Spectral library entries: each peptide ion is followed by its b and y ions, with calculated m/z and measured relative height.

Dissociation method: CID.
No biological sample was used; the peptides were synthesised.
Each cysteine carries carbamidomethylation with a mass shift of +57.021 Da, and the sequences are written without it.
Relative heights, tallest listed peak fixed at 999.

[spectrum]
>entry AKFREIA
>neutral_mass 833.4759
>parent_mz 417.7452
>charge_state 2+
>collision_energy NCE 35
# Peak m/z	RA	Ion
200.139	130	b2
203.139	20	y2
316.679	40	b5++
347.208	30	b3
373.221	849	b6++
382.227	340	y6++
488.283	90	y4
503.309	20	b4
632.352	70	b5
635.351	999	y5
745.436	40	b6

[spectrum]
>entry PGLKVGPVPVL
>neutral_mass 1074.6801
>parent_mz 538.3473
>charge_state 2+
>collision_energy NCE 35
# Peak m/z	RA	Ion
231.170	20	y2
268.166	30	b3
325.205	10	b7++
328.223	500	y3
374.739	40	b8++
396.261	70	b4
423.266	350	b9++
461.310	20	y9++
472.800	709	b10++
489.821	40	y10++
495.329	110	b5
524.344	90	y5
552.350	30	b6
581.366	30	y6
649.403	10	b7
680.434	30	y7
748.472	999	b8
808.529	40	y8
845.524	20	b9
921.613	20	y9
944.593	10	b10
978.635	30	y10

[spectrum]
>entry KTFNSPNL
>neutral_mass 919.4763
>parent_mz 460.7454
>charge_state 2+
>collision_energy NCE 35
# Peak m/z	RA	Ion
132.102	48	y1
230.150	119	b2
246.145	95	y2
338.177	48	b6++
343.198	928	y3
377.218	166	b3
395.198	452	b7++
430.230	951	y4
491.261	452	b4
544.273	214	y5
578.293	761	b5
675.346	143	b6
691.341	262	y6
789.389	999	b7
792.389	190	y7

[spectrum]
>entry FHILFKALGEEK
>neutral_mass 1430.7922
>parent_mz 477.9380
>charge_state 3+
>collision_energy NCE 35
# Peak m/z	RA	Ion
147.113	20	y1
199.613	30	b3++
256.155	20	b4++
276.155	200	y2
285.135	500	b2
288.155	20	y5++
323.674	30	y6++
387.721	50	y7++
393.737	20	b6++
398.219	180	b3
405.198	20	y3
429.255	619	b7++
461.256	100	y8++
462.219	240	y4
485.797	20	b8++
511.303	90	b4
514.308	20	b9++
517.798	300	y9++
574.340	749	y10++
575.304	999	y5
578.829	180	b10++
643.351	300	b11++
646.341	360	y6
658.371	240	b5
774.436	50	y7
786.466	50	b6
857.503	10	b7
921.504	50	y8
1034.588	10	y9

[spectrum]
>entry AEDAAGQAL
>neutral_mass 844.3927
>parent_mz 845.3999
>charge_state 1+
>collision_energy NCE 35
# Peak m/z	RA	Ion
316.114	20	b3
387.151	20	b4
388.219	50	y4
458.188	110	b5
459.256	40	y5
515.210	90	b6
530.293	60	y6
643.268	659	b7
645.320	40	y7
714.305	999	b8

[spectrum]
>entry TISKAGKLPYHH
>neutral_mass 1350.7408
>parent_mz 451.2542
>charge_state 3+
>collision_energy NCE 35
# Peak m/z	RA	Ion
156.077	120	y1
215.139	120	b2
277.130	280	y4++
293.136	20	y2
302.171	20	b3
333.672	160	y5++
343.713	10	b7++
400.255	180	b8++
426.230	40	y7++
430.266	70	b4
456.199	10	y3
461.748	40	y8++
501.303	70	b5
525.796	60	y9++
530.313	10	b10++
553.252	420	y4
558.325	20	b6
569.312	999	y10++
598.843	460	b11++
625.854	40	y11++
666.336	50	y5
686.420	100	b7
799.504	60	b8
922.489	20	y8

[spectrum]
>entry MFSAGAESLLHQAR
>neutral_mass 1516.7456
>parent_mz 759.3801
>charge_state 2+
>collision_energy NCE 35
# Peak m/z	RA	Ion
246.156	60	y2
279.116	70	b2
366.148	40	b3
374.215	250	y3
412.741	20	y7++
437.185	20	b4
477.262	30	y8++
494.207	70	b5
511.274	909	y4
512.780	230	y9++
541.291	180	y10++
565.244	30	b6
576.810	380	y11++
620.326	999	y12++
624.358	539	y5
636.806	10	b12++
694.286	400	b7
737.442	280	y6
781.319	40	b8
824.474	679	y7
894.403	70	b9
953.516	539	y8
1007.487	110	b10
1024.553	220	y9
1081.575	539	y10
1144.546	280	b11
1152.612	140	y11
1239.644	290	y12
1272.604	150	b12
1343.641	120	b13
1386.712	20	y13

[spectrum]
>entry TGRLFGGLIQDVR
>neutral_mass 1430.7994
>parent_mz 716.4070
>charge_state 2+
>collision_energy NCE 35
# Peak m/z	RA	Ion
274.187	519	y2
315.178	30	b3
389.214	10	y3
517.273	10	y4
575.330	10	b5
579.817	20	b11++
630.357	30	y5
632.352	20	b6
637.372	30	y11++
689.373	90	b7
800.462	20	y7
802.457	20	b8
857.484	60	y8
915.541	30	b9
1004.552	50	y9
1043.600	30	b10
1117.636	50	y10
1158.627	999	b11
1257.695	40	b12

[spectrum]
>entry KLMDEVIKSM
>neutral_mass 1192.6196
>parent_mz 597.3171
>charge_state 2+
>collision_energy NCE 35
# Peak m/z	RA	Ion
237.090	250	y2
242.186	100	b2
365.185	310	y3
373.227	50	b3
476.728	10	y8++
478.269	140	y4
479.276	70	b8++
488.254	340	b4
522.792	629	b9++
533.270	30	y9++
577.338	80	y5
617.296	70	b5
706.380	270	y6
716.365	270	b6
821.407	110	y7
829.449	999	b7
952.448	250	y8
957.544	629	b8
1044.576	20	b9
1065.532	230	y9

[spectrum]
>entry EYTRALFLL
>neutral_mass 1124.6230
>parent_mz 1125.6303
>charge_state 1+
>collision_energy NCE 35
# Peak m/z	RA	Ion
550.262	340	b4
576.376	60	y5
621.299	120	b5
732.477	80	y6
734.383	120	b6
833.524	140	y7
881.452	350	b7
994.536	919	b8
996.588	999	y8

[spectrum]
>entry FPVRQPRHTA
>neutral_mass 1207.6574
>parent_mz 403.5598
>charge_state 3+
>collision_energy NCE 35
# Peak m/z	RA	Ion
191.103	40	y2
245.128	20	b2
314.682	20	b5++
355.191	410	y6++
433.241	40	y7++
441.259	50	b7++
482.775	190	y8++
500.298	599	b4
509.788	200	b8++
531.302	999	y9++
560.312	40	b9++
581.315	10	y5

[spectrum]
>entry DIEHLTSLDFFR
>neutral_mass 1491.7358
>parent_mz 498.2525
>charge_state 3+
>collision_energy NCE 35
# Peak m/z	RA	Ion
175.119	20	y1
229.118	140	b2
235.132	60	y3++
292.645	100	y4++
322.187	170	y2
349.187	180	y5++
355.179	140	b6++
392.703	140	y6++
398.695	50	b7++
443.227	10	y7++
455.237	470	b8++
469.256	410	y3
512.751	220	b9++
568.298	20	y9++
584.283	999	y4
586.285	110	b10++
608.304	40	b5
632.820	719	y10++
659.819	10	b11++
697.367	100	y5
709.352	160	b6
784.399	130	y6
796.384	260	b7
909.468	50	b8
1024.495	30	b9